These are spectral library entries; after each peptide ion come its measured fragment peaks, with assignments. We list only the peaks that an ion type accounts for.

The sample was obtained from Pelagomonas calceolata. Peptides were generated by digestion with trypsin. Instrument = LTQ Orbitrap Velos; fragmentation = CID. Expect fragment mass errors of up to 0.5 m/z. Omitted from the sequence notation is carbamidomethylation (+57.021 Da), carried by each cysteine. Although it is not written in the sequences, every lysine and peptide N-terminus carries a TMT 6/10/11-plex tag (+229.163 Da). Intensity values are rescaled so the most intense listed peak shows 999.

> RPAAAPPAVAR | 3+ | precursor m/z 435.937
158.18	87	y1-NH3
175.07	210	y1
229.11	83	y2-NH3
257.22	145	y5²⁺
305.87	385	y6²⁺
313.29	182	b4²⁺
348.91	289	b5²⁺
386.28	91	b1
397.31	308	b6²⁺
445.97	173	b7²⁺
481.46	999	b8²⁺
513.40	651	y5
514.36	188	y5 M+1
530.97	538	b9²⁺
537.39	131	b3-NH3
566.63	268	b10²⁺
608.40	140	b4-NH3
610.40	374	y6
611.46	126	y6 M+1
681.45	69	y7
696.53	162	b5
Reliability: almost certain, 99%